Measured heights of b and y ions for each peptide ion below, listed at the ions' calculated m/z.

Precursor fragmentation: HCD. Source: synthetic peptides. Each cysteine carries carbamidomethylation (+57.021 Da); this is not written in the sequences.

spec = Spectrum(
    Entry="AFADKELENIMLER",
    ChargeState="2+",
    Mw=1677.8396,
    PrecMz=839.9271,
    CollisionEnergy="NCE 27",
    ms2=[
    (175.119, 220, "y1"),
    (219.113, 430, "b2"),
    (290.150, 140, "b3"),
    (304.162, 130, "y2"),
    (405.177, 240, "b4"),
    (417.246, 180, "y3"),
    (533.272, 140, "b5"),
    (548.286, 300, "y4"),
    (566.288, 10, "b10^2"),
    (637.842, 620, "y10^2"),
    (661.370, 140, "y5"),
    (662.314, 430, "b6"),
    (695.356, 410, "y11^2"),
    (730.874, 720, "y12^2"),
    (775.413, 630, "y6"),
    (804.409, 260, "y13^2"),
    (904.456, 720, "y7"),
    (1017.540, 770, "y8"),
    (1131.568, 100, "b10"),
    (1146.582, 1000, "y9"),
    (1262.609, 60, "b11"),
    (1274.677, 200, "y10"),
    (1375.693, 30, "b12"),
    (1389.704, 170, "y11"),
    (1460.741, 160, "y12"),
    (1504.735, 50, "b13")
]
)

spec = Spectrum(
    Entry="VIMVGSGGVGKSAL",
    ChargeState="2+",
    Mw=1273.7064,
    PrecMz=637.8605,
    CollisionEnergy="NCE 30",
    ms2=[
    (132.102, 70, "y1"),
    (203.139, 30, "y2"),
    (213.160, 1000, "b2"),
    (290.171, 20, "y3"),
    (344.200, 570, "b3"),
    (418.266, 80, "y4"),
    (443.269, 100, "b4"),
    (466.264, 40, "y11^2"),
    (475.287, 230, "y5"),
    (500.290, 40, "b5"),
    (531.784, 50, "y12^2"),
    (536.795, 20, "b12^2"),
    (574.356, 50, "y6"),
    (587.322, 20, "b6"),
    (631.377, 80, "y7"),
    (644.344, 30, "b7"),
    (688.399, 190, "y8"),
    (701.365, 130, "b8"),
    (775.431, 170, "y9"),
    (800.433, 80, "b9"),
    (832.452, 830, "y10"),
    (857.455, 20, "b10"),
    (931.521, 410, "y11"),
    (1062.561, 390, "y12"),
    (1072.582, 40, "b12"),
    (1143.619, 20, "b13"),
    (1175.645, 20, "y13")
]
)

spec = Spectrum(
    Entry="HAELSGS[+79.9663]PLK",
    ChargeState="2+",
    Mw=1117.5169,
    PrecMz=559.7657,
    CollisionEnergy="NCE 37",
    ms2=[
    (147.113, 510, "y1"),
    (209.103, 1000, "b2"),
    (260.197, 80, "y2"),
    (298.145, 50, "b6^2"),
    (338.146, 290, "b3"),
    (357.250, 450, "y3"),
    (451.230, 250, "b4"),
    (538.262, 160, "b5"),
    (595.283, 40, "b6"),
    (668.302, 40, "y6"),
    (781.386, 40, "y7"),
    (910.428, 30, "y8"),
    (981.465, 50, "y9")
]
)

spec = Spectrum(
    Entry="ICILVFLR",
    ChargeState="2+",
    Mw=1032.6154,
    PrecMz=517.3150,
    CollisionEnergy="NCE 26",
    ms2=[
    (175.119, 20, "y1"),
    (274.122, 660, "b2"),
    (387.206, 210, "b3"),
    (435.271, 140, "y3"),
    (460.773, 210, "y7^2"),
    (500.290, 30, "b4"),
    (534.340, 220, "y4"),
    (647.424, 520, "y5"),
    (760.508, 1000, "y6"),
    (920.539, 280, "y7")
]
)

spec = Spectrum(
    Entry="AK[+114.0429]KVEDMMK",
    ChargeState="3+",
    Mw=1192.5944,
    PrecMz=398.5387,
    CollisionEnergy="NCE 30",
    ms2=[
    (147.113, 1000, "y1"),
    (278.153, 550, "y2"),
    (314.182, 80, "b2"),
    (393.211, 250, "b6^2"),
    (409.194, 570, "y3"),
    (440.717, 420, "y7^2"),
    (524.221, 610, "y4"),
    (561.786, 110, "y8^2"),
    (653.263, 700, "y5"),
    (752.332, 790, "y6"),
    (785.415, 90, "b6"),
    (880.427, 800, "y7"),
    (916.456, 60, "b7")
]
)

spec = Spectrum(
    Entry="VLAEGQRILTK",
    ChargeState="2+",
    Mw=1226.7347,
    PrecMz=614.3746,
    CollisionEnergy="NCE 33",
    ms2=[
    (147.113, 180, "y1"),
    (213.160, 560, "b2"),
    (248.160, 310, "y2"),
    (284.197, 150, "b3"),
    (361.245, 70, "y3"),
    (377.714, 40, "b7^2"),
    (408.259, 40, "y7^2"),
    (413.239, 30, "b4"),
    (434.256, 30, "b8^2"),
    (472.780, 80, "y8^2"),
    (474.329, 30, "y4"),
    (490.798, 20, "b9^2"),
    (508.298, 500, "y9^2"),
    (541.322, 10, "b10^2"),
    (564.840, 490, "y10^2"),
    (630.430, 50, "y5"),
    (754.421, 70, "b7"),
    (758.488, 50, "y6"),
    (815.510, 390, "y7"),
    (867.505, 90, "b8"),
    (944.552, 320, "y8"),
    (980.589, 230, "b9"),
    (1015.589, 1000, "y9"),
    (1081.636, 120, "b10"),
    (1128.674, 90, "y10")
]
)

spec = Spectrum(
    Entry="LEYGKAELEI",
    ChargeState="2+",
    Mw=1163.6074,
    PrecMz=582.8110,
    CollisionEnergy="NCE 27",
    ms2=[
    (132.102, 310, "y1"),
    (243.134, 1000, "b2"),
    (261.145, 50, "y2"),
    (406.197, 30, "b3"),
    (461.748, 30, "y8^2"),
    (503.271, 20, "y4"),
    (517.264, 30, "b9^2"),
    (662.351, 180, "b6"),
    (759.425, 190, "y7"),
    (791.393, 480, "b7"),
    (904.477, 250, "b8"),
    (922.488, 840, "y8"),
    (1033.520, 300, "b9"),
    (1051.531, 110, "y9")
]
)

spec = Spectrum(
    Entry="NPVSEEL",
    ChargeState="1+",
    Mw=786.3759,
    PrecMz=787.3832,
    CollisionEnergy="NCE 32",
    ms2=[
    (212.103, 520, "b2"),
    (261.145, 90, "y2"),
    (311.171, 1000, "b3"),
    (398.203, 160, "b4"),
    (527.246, 50, "b5"),
    (656.289, 130, "b6"),
    (673.340, 180, "y6")
]
)

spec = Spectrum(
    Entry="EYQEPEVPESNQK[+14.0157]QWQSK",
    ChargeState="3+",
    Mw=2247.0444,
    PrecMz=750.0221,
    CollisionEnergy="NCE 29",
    ms2=[
    (234.145, 30, "y2"),
    (293.113, 30, "b2"),
    (362.203, 20, "y3"),
    (421.172, 70, "b3"),
    (548.283, 20, "y4"),
    (550.214, 40, "b4"),
    (574.296, 30, "y9^2"),
    (687.344, 500, "y11^2"),
    (736.878, 140, "y12^2"),
    (801.400, 50, "y13^2"),
    (849.926, 1000, "y14^2"),
    (914.447, 130, "y15^2"),
    (978.477, 30, "y16^2"),
    (1060.553, 10, "y8"),
    (1147.585, 20, "y9"),
    (1373.681, 120, "y11")
]
)

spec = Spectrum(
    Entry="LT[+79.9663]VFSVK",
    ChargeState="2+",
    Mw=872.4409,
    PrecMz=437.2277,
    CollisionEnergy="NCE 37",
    ms2=[
    (147.113, 760, "y1"),
    (240.644, 10, "y4^2"),
    (246.181, 530, "y2"),
    (295.105, 50, "b2"),
    (333.213, 940, "y3"),
    (480.282, 1000, "y4"),
    (579.350, 360, "y5")
]
)

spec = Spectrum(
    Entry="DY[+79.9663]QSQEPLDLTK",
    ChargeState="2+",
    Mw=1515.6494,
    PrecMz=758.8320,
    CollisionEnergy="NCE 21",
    ms2=[
    (147.113, 120, "y1"),
    (248.160, 180, "y2"),
    (359.064, 280, "b2"),
    (361.245, 130, "y3"),
    (476.271, 130, "y4"),
    (487.122, 480, "b3"),
    (574.154, 160, "b4"),
    (579.804, 90, "y10^2"),
    (686.408, 1000, "y6"),
    (702.213, 260, "b5"),
    (815.451, 590, "y7"),
    (831.256, 570, "b6"),
    (943.509, 180, "y8"),
    (1030.542, 440, "y9"),
    (1041.392, 80, "b8"),
    (1156.419, 70, "b9"),
    (1158.600, 130, "y10"),
    (1269.504, 130, "b10"),
    (1370.551, 70, "b11")
]
)

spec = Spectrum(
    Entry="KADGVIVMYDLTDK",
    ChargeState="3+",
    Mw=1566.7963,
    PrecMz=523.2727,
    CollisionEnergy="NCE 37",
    ms2=[
    (147.113, 210, "y1"),
    (200.139, 20, "b2"),
    (262.140, 370, "y2"),
    (315.166, 190, "b3"),
    (363.187, 510, "y3"),
    (372.188, 60, "b4"),
    (471.256, 780, "b5"),
    (476.271, 410, "y4"),
    (584.340, 1000, "b6"),
    (591.298, 480, "y5"),
    (683.409, 430, "b7"),
    (754.362, 810, "y6"),
    (814.449, 60, "b8"),
    (885.402, 610, "y7"),
    (984.471, 160, "y8")
]
)

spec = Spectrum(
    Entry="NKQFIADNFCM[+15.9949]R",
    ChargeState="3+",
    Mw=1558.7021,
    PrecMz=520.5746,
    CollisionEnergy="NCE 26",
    ms2=[
    (175.119, 70, "y1"),
    (241.596, 40, "y3^2"),
    (243.145, 120, "b2"),
    (315.130, 200, "y4^2"),
    (316.182, 30, "b5^2"),
    (322.154, 190, "y2"),
    (351.700, 60, "b6^2"),
    (371.204, 150, "b3"),
    (372.152, 90, "y5^2"),
    (409.214, 30, "b7^2"),
    (429.665, 60, "y6^2"),
    (465.184, 70, "y7^2"),
    (482.185, 850, "y3"),
    (518.272, 1000, "b4"),
    (539.769, 30, "b9^2"),
    (629.253, 410, "y4"),
    (631.356, 400, "b5"),
    (702.393, 120, "b6"),
    (743.296, 350, "y5"),
    (817.420, 190, "b7"),
    (858.323, 390, "y6"),
    (929.360, 400, "y7"),
    (931.463, 120, "b8")
]
)